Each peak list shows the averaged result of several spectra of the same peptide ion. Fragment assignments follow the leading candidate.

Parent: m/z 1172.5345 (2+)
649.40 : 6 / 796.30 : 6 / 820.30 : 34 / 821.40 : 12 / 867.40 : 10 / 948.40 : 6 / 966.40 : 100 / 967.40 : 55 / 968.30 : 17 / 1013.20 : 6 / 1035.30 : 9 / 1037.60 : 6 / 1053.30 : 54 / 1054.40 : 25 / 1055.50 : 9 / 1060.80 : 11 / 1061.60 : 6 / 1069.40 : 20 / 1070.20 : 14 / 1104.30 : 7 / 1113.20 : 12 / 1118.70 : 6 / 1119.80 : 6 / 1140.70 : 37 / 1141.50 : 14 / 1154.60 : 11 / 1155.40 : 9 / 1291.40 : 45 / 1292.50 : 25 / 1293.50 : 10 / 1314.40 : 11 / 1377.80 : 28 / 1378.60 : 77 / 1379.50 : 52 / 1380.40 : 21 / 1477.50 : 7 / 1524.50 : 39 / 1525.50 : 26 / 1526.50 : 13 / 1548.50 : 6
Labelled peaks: y7 (820.30), y11 (1291.40), y12 (1378.60), y13 (1477.50), y14 (1548.50), b6 (649.40), b7 (796.30), b8 (867.40), b9 (966.40), b10 (1053.30), b13 (1377.80), b14 (1524.50), b18 2+ (1013.20), b19 2+ (1069.40), b20 2+ (1113.20), b9-H2O (948.40), b10-H2O (1035.30), y7 M+1 (821.40), b10 M+1 (1054.40), y11 M+1 (1292.50), y12 M+1 (1379.50), b14 M+1 (1525.50)
ID: KSTGC(+57.02)DFAVSPNLM(+15.99)PM(+15.99)QQIST
Confidence in the match: 99%
Mods: carbamidomethylation on C5, oxidation on M14 and oxidation on M16; Monoisotopic mass: 2343.0545 Da; Matched intensity: 70%; Bonds covered: 10 of 20; Source protein: Succinyl-CoA:3-ketoacid coenzyme A transferase 1, mitochondrial (Oxct1, B2GV06); Stretches of unproven order: K1-D6, P11-L13, P15-Q18

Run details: Derived from Rattus norvegicus. Fragmentation used: CID. Fragment masses are of low resolution, good to about 0.5 m/z.